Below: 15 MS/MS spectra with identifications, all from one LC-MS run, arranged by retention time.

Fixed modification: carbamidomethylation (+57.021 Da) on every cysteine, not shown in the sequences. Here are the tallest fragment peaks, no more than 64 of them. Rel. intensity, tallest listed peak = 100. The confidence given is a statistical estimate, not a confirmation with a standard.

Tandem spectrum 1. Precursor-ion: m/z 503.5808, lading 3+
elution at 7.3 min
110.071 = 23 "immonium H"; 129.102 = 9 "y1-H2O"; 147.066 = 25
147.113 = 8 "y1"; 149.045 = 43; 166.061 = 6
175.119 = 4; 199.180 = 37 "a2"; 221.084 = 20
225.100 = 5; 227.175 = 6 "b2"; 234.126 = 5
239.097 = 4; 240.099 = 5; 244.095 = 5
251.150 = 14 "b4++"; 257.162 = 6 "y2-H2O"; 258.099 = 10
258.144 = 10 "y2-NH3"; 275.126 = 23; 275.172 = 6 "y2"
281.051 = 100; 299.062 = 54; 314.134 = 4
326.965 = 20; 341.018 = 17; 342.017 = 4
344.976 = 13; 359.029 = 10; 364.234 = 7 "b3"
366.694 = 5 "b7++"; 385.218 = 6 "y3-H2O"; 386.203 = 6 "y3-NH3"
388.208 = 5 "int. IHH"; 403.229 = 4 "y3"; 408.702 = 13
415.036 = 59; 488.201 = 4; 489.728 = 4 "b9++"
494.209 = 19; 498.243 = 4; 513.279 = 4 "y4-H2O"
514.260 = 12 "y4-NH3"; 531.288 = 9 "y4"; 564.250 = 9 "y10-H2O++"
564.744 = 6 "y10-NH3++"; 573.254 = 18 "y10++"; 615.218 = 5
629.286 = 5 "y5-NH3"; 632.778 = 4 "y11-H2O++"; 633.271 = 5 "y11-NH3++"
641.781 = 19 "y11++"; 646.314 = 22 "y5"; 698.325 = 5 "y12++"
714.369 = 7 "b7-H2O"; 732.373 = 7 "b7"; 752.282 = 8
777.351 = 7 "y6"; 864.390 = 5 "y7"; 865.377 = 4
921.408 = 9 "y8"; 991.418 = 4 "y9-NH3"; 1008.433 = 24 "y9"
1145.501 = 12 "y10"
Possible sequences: {"IIHHSGSMDQQQK": "99%"}
Calculated monoisotopic mass: 1507.7202 Da | Bond coverage: 12 of 12 | Taxon: Bos taurus

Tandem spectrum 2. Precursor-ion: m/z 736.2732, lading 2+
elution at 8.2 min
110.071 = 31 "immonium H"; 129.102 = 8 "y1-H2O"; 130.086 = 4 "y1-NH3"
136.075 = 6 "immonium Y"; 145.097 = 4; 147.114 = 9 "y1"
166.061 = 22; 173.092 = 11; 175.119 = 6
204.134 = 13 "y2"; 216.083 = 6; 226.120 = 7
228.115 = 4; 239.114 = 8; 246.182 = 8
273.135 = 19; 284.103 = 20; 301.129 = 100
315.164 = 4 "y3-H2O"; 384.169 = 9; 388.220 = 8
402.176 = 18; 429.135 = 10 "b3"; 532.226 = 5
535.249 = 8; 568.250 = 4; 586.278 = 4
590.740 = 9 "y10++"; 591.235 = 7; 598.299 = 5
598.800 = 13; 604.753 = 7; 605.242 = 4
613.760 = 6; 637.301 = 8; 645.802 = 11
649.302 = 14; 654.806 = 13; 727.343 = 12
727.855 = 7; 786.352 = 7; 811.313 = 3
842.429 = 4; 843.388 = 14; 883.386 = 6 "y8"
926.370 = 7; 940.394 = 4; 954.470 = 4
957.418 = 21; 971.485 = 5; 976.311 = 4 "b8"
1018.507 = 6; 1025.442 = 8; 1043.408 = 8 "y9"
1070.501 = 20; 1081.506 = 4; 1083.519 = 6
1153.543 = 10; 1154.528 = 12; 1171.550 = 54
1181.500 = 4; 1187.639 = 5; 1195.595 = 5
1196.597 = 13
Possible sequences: {"CMHCSGENYEGK": "90%"}
Calculated monoisotopic mass: 1470.5326 Da | Bond coverage: 6 of 11 | Taxon: Bos taurus

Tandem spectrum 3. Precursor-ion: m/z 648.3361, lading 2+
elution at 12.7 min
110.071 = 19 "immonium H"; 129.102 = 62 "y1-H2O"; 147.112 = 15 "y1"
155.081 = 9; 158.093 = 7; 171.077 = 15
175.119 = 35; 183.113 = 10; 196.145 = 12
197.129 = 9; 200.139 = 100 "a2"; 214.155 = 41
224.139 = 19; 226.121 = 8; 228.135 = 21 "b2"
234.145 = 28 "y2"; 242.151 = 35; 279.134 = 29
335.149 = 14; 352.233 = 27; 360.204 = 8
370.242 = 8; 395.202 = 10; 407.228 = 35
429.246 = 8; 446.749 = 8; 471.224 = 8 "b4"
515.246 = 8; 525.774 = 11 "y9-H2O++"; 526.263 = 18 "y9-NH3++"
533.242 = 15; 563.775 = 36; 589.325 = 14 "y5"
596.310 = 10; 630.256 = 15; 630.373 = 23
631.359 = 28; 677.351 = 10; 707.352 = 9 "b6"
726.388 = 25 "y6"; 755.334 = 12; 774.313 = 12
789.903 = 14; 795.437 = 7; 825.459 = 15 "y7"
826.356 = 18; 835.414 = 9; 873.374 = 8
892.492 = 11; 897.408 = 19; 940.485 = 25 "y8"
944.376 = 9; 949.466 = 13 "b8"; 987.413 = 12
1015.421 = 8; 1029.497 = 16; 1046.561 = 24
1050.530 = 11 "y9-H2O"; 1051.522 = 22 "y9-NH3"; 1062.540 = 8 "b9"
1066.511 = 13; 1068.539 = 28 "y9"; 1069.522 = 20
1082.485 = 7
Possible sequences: {"NIQDVHNQISK": "99%"}
Calculated monoisotopic mass: 1294.6630 Da | Bond coverage: 8 of 10 | Taxon: Bos taurus

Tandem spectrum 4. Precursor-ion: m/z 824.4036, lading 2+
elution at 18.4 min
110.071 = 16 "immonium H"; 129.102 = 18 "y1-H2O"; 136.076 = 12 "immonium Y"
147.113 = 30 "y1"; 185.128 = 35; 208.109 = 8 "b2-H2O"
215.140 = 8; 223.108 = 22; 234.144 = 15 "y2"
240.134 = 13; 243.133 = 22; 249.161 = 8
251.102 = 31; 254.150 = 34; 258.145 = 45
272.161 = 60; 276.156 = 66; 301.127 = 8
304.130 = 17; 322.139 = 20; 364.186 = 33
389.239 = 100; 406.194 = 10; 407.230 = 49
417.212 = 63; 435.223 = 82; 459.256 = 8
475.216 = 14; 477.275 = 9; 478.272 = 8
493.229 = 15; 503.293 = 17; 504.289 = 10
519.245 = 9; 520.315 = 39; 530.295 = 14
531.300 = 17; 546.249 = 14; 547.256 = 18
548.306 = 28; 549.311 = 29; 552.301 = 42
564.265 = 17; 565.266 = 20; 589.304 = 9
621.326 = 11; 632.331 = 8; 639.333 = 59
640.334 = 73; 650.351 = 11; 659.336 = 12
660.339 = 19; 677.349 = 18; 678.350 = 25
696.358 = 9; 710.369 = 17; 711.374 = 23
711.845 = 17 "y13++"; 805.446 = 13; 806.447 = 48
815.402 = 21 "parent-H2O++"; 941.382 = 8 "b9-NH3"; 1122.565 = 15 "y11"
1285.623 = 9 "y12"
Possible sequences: {"QPHYSSSGNLETLSK": "90%"}
Calculated monoisotopic mass: 1646.7900 Da | Bond coverage: 5 of 14 | Taxon: Bos taurus

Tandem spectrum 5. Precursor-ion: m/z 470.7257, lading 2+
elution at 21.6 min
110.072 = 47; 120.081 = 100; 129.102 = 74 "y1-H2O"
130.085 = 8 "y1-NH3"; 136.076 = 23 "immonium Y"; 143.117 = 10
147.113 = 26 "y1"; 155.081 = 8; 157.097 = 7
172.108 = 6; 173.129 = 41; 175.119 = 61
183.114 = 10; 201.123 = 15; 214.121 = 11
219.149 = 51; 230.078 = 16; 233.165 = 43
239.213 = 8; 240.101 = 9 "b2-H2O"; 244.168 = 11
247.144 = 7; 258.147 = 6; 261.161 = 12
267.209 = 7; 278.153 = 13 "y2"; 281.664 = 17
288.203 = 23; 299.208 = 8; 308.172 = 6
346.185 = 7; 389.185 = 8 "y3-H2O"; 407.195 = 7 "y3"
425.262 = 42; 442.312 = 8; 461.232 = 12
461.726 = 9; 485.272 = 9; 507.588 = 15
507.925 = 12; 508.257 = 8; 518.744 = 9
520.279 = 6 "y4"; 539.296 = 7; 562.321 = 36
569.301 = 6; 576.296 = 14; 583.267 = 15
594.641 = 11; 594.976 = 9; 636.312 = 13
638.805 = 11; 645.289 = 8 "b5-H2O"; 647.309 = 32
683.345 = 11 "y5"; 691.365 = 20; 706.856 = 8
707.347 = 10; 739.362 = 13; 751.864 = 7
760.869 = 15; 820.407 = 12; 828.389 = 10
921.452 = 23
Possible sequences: {"QEYLEMK": "90%"}
Calculated monoisotopic mass: 939.4372 Da | Bond coverage: 5 of 6 | Taxon: Bos taurus

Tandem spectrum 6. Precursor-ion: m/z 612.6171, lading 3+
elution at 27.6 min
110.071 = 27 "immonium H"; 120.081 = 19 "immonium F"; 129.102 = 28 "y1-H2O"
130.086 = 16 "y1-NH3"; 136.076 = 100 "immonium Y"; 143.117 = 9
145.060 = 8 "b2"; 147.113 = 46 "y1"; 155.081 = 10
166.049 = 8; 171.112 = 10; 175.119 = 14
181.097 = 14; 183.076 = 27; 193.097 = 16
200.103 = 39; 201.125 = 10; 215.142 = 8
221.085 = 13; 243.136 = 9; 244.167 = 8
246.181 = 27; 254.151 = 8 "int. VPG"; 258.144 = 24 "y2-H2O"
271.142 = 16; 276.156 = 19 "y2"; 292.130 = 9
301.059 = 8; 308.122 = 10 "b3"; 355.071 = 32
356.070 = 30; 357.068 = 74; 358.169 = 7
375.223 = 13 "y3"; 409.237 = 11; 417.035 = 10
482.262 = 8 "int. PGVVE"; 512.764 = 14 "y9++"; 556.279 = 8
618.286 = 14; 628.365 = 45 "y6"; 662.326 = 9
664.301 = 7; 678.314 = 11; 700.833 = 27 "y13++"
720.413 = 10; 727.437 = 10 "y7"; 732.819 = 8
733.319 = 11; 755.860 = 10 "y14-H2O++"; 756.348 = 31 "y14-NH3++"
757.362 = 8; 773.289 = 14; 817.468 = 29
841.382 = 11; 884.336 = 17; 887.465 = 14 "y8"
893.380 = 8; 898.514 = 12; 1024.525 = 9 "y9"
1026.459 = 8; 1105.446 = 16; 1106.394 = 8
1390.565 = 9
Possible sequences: {"SGYQGDGFHCVPGVVEK": "99%"}
Calculated monoisotopic mass: 1834.8308 Da | Bond coverage: 10 of 16 | Taxon: Bos taurus

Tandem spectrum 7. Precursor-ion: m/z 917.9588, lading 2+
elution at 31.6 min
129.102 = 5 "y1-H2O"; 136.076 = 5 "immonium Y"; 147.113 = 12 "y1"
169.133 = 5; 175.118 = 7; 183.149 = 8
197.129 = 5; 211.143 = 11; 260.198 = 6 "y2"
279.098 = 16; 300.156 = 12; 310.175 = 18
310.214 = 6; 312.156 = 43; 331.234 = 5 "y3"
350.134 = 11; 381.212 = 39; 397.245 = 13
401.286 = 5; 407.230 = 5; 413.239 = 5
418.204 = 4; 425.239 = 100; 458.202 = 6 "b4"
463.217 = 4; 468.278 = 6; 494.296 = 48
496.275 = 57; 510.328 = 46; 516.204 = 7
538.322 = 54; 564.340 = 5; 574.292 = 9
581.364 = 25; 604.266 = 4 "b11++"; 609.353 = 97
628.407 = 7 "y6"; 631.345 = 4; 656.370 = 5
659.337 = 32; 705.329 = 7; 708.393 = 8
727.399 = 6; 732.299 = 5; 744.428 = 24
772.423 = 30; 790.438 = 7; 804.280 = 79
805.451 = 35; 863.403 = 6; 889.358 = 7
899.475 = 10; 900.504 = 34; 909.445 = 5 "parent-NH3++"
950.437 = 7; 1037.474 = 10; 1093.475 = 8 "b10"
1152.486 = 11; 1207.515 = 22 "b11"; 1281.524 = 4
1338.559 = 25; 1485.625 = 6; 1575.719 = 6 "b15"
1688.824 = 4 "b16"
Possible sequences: {"REGDVAACYANPSLALK": "90%"}
Calculated monoisotopic mass: 1833.9043 Da | Bond coverage: 6 of 16 | Taxon: Bos taurus
Likely interfering peptide: YDAFGEDSSSAMGVENR (2+), giving y1 175.118, b2 279.098, b3 350.134, y3 418.204, y5 574.292, y8 863.403, y9 950.437, y10 1037.474, y13 1338.559, y14 1485.625

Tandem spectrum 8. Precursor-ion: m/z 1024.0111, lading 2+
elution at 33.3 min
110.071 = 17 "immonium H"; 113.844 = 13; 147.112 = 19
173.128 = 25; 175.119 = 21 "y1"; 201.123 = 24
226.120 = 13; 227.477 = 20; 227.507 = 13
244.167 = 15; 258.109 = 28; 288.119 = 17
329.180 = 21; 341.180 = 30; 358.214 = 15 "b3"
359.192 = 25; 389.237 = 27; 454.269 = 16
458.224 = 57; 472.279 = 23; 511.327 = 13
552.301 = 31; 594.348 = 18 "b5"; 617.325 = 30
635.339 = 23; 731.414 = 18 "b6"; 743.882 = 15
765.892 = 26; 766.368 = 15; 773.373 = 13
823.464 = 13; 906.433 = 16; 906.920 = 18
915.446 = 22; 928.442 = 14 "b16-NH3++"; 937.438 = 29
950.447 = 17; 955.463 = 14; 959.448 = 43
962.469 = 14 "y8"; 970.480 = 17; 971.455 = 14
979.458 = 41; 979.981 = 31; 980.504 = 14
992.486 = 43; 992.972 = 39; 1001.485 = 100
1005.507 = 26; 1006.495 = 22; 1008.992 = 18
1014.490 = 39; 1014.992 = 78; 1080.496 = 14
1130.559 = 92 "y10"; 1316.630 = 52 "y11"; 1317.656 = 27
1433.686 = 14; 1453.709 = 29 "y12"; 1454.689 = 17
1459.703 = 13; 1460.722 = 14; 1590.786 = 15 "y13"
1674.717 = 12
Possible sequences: {"LIMVHHWPATVCQEVAR": "90%"}
Calculated monoisotopic mass: 2046.0292 Da | Bond coverage: 7 of 16 | Taxon: Bos taurus

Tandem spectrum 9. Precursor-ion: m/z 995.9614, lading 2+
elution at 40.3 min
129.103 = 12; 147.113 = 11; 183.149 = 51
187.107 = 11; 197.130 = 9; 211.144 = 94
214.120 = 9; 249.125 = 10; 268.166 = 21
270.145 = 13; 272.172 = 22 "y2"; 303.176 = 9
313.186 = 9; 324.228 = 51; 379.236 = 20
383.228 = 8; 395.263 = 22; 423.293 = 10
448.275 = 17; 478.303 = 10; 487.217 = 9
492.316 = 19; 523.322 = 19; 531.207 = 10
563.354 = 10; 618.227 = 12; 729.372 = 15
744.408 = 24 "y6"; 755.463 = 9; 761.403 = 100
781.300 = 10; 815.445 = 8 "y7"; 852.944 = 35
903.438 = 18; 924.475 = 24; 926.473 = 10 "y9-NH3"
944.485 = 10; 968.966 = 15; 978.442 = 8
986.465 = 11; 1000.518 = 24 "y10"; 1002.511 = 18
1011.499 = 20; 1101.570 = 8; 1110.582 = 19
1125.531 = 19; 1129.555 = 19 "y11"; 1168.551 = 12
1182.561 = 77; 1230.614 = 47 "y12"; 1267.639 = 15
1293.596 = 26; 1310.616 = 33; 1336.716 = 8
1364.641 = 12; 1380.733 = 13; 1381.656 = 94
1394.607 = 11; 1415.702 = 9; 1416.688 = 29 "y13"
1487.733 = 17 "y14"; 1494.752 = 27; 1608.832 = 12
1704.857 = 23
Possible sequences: {"TGQGCAWTEGGAAPVFEPR": "90%"}
Calculated monoisotopic mass: 1989.9003 Da | Bond coverage: 8 of 18
Likely interfering peptide: VSVPLIAQGNSYPSETTVK (2+), giving y1 147.113, b2 187.107, b4 383.228, y4 448.275, y7 761.403, y8 924.475, y9 1011.499, y11 1182.561, y12 1310.616, y13 1381.656, y14 1494.752

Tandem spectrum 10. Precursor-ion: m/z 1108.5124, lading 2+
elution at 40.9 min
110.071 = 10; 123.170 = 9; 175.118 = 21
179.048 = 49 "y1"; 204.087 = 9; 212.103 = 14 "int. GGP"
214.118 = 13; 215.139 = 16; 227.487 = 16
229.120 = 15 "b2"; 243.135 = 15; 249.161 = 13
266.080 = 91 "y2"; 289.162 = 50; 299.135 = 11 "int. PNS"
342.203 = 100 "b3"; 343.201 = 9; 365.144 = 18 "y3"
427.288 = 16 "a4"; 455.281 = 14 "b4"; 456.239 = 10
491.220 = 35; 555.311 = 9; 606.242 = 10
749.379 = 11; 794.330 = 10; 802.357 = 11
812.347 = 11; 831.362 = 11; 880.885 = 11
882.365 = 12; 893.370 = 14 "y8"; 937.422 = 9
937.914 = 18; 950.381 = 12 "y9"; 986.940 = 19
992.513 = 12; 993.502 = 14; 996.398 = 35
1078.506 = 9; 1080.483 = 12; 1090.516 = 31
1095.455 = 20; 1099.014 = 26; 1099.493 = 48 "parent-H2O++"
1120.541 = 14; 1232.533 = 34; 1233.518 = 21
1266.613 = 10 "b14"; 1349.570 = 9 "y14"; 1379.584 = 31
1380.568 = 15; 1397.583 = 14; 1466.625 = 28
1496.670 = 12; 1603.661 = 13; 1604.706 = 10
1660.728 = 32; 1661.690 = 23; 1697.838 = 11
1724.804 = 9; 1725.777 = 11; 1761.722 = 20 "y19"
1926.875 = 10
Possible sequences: {"LDIIPNSGGPGSSAGPNSTEVSC": "90%"}
Calculated monoisotopic mass: 2215.0063 Da | Bond coverage: 9 of 22 | Taxon: Bos taurus
Likely interfering peptide: EIVNVGHSFHVNFEDSDNR (2+), giving y1 175.118, b2 243.135, y2 289.162, y4 491.220, b5 555.311, y8 996.398, y10 1232.533, y12 1466.625, b15 1724.804

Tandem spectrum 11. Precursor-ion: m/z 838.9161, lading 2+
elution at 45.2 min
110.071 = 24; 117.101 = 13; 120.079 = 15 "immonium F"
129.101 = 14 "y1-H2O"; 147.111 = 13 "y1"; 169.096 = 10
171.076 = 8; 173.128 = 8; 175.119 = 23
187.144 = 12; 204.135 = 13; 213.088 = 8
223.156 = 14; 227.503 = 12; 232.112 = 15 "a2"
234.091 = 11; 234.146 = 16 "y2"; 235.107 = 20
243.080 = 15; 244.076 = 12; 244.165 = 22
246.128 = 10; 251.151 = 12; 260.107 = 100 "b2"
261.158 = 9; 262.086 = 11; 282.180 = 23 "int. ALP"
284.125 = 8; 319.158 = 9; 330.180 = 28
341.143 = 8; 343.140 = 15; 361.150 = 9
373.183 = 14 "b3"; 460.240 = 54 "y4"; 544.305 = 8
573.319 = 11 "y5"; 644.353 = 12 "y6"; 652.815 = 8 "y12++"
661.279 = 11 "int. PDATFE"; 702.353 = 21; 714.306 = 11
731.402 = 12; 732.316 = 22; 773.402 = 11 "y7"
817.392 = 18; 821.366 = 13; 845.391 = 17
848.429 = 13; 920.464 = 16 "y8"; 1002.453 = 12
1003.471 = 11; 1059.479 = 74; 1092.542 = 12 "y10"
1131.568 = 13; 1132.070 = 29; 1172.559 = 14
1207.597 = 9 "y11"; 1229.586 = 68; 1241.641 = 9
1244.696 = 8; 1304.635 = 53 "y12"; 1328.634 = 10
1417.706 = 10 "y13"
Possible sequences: {"VCLPDATFEALPESK": "99%"}
Calculated monoisotopic mass: 1675.8127 Da | Bond coverage: 11 of 14 | Taxon: Bos taurus
Likely interfering peptide: FSLVGIGGQDLNEGNR (2+), giving y1 175.119, b2 235.107, b8 731.402, y9 1002.453, y10 1059.479, y11 1172.559, y13 1328.634

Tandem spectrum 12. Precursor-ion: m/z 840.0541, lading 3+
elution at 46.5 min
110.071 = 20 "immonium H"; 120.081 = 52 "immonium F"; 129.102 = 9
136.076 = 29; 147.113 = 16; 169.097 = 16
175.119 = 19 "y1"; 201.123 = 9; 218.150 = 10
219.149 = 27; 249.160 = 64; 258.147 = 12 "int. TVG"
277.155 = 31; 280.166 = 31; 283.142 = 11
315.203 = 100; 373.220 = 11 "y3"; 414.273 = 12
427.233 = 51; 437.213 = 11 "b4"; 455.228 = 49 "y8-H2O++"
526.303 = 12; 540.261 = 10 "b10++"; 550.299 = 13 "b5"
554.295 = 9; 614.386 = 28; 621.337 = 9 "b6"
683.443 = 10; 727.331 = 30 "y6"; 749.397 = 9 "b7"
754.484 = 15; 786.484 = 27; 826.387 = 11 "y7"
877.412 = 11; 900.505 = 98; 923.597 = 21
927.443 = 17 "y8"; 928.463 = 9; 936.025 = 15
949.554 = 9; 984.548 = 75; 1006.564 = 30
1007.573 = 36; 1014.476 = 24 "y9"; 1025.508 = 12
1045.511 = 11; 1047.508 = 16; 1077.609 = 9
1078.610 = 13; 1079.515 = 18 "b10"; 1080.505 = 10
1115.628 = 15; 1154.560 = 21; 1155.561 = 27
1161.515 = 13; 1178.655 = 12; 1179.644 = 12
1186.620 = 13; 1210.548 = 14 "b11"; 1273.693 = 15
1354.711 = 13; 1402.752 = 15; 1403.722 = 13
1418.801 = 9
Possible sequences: {"DALHLAQTNDMFFSTVGCHPTR": "99%"}
Calculated monoisotopic mass: 2517.1529 Da | Bond coverage: 12 of 21 | Taxon: Bos taurus

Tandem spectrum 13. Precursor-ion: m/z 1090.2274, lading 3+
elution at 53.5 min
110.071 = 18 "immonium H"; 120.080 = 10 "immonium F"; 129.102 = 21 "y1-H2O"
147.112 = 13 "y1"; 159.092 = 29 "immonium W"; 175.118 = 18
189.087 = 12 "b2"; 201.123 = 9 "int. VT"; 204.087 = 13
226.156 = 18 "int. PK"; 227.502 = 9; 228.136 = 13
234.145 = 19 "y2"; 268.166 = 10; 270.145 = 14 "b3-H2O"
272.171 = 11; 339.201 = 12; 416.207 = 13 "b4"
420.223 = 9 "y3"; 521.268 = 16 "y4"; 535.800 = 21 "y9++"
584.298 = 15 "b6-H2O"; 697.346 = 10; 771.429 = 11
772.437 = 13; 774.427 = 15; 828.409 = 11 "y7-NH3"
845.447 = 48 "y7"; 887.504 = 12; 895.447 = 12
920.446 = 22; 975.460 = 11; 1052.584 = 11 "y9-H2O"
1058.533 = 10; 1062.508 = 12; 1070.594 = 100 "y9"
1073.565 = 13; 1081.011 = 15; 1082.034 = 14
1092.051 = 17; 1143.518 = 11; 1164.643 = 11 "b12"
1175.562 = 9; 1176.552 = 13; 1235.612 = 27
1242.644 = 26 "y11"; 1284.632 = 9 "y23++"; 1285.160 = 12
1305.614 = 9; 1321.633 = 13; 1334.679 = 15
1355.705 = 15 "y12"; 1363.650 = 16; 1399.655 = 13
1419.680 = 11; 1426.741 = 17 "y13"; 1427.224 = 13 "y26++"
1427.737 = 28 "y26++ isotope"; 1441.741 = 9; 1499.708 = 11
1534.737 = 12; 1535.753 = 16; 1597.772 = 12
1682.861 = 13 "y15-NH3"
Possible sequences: {"TSVQSVVVGHAVEFECLALGDPKPQVTWSK": "90%"}
Calculated monoisotopic mass: 3267.6598 Da | Bond coverage: 13 of 29 | Taxon: Bos taurus

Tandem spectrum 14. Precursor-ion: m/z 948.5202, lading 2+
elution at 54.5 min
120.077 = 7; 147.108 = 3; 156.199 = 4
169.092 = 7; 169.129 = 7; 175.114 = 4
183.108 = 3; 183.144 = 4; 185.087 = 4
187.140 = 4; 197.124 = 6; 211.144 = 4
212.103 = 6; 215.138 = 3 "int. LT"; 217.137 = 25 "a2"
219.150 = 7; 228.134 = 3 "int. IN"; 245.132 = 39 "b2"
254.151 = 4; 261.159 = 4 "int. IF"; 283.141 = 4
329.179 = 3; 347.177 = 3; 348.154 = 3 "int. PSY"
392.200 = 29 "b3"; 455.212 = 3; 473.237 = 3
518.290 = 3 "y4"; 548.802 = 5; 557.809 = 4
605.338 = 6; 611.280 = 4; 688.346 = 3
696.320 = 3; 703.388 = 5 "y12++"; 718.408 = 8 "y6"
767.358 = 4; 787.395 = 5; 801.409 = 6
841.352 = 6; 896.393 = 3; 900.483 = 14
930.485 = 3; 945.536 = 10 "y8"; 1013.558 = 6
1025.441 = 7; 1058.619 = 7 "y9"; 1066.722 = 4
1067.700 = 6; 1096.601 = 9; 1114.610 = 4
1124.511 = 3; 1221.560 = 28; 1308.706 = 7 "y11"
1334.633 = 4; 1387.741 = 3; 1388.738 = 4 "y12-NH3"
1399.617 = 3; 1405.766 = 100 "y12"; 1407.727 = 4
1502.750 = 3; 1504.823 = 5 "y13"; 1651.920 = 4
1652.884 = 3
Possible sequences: {"MIFVPSYINISLTIER": "99%"}
Calculated monoisotopic mass: 1895.0227 Da | Bond coverage: 8 of 15 | Taxon: Bos taurus
Likely interfering peptide: LPIFDSQVITINPALPVEEAAEDYAK (3+), giving b2 211.144, y6 696.320, y7 767.358, b7 801.409, y8 896.393, b8 900.483, b9 1013.558, y9 1025.441, b10 1114.610, y10 1124.511, y11 1221.560

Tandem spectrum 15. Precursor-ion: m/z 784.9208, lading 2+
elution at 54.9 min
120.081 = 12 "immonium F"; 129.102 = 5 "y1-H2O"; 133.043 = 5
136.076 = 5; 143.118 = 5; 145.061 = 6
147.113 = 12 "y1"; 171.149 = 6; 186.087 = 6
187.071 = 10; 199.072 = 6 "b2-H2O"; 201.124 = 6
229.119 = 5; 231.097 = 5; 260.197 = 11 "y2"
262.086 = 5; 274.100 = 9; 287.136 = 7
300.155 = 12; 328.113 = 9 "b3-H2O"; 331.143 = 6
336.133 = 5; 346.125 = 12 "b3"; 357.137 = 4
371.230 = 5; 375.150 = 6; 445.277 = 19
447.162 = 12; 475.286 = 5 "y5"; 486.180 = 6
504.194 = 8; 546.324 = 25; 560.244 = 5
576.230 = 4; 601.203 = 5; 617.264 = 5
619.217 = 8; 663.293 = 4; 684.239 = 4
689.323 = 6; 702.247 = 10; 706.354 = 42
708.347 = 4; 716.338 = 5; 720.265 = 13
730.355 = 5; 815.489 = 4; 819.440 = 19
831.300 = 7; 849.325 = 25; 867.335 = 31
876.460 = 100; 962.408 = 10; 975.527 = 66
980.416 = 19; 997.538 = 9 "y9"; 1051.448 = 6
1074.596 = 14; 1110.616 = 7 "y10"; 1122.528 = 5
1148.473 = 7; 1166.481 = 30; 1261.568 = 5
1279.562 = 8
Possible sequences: {"ESEIIDFFLGASLK": "90%"}
Calculated monoisotopic mass: 1567.8134 Da | Bond coverage: 6 of 13

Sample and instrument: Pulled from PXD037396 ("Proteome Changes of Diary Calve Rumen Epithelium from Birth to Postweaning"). The sample was sourced from Bos taurus. Sample conditions: strain: Holstein; material: rumen epithelium. Protein cleavage by trypsin. Fragmentation by HCD; spectra measured on Q Exactive HF.